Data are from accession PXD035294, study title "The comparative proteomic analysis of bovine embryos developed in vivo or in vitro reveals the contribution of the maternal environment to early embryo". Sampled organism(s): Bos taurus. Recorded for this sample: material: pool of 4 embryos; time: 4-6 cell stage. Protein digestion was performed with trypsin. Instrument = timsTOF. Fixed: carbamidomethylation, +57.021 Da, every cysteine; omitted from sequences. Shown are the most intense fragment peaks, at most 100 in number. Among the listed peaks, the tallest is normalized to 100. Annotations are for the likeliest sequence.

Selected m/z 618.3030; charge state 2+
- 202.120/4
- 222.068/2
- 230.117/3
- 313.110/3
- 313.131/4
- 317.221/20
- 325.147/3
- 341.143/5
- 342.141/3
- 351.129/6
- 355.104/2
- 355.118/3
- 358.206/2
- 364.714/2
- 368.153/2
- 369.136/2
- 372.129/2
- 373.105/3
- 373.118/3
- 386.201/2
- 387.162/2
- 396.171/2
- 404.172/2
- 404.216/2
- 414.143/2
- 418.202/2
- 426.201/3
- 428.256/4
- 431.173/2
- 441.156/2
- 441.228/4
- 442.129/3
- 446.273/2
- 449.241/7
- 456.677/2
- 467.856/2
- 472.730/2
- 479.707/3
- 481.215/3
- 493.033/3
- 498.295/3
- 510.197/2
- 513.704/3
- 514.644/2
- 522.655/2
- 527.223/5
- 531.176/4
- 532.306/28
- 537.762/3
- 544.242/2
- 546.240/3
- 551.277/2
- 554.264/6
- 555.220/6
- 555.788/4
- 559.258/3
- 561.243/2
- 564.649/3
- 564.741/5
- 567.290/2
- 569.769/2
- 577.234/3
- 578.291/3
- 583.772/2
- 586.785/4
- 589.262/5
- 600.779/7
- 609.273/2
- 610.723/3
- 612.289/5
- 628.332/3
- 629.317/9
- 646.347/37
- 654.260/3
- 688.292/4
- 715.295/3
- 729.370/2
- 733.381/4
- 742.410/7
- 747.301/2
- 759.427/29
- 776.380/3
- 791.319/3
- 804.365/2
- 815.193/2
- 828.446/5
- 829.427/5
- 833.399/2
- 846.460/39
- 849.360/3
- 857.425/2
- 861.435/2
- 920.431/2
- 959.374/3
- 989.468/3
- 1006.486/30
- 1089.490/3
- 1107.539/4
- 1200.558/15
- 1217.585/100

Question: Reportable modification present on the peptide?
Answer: The answer is no.

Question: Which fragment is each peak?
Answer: 846.460 [y8], 646.347 [y6], 1006.486 [y9], 759.427 [y7], 532.306 [y5], 317.221 [y3], 629.317 [y6-NH3], 742.410 [y7-NH3], 554.264 [y10++], 829.427 [y8-NH3], 828.446 [y8-H2O], 1107.539 [y10], 202.120 [a2], 1089.490 [b10], 373.118 [b3-NH3], 959.374 [b9-NH3], 989.468 [y9-NH3], 791.319 [b7], 230.117 [b2], 628.332 [y6-H2O], 387.162 [int. NSQG], 386.201 [int. SQGL], 372.129 [b3-H2O]

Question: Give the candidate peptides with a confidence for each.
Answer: QTCSINSQGLK (very strong, 99%)

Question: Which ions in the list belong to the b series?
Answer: b2, b7 and b10.

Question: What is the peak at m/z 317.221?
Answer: The ion y3 accounts for m/z 317.221: the last 3 residues (GLK), charge 1+.

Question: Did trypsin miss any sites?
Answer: None present.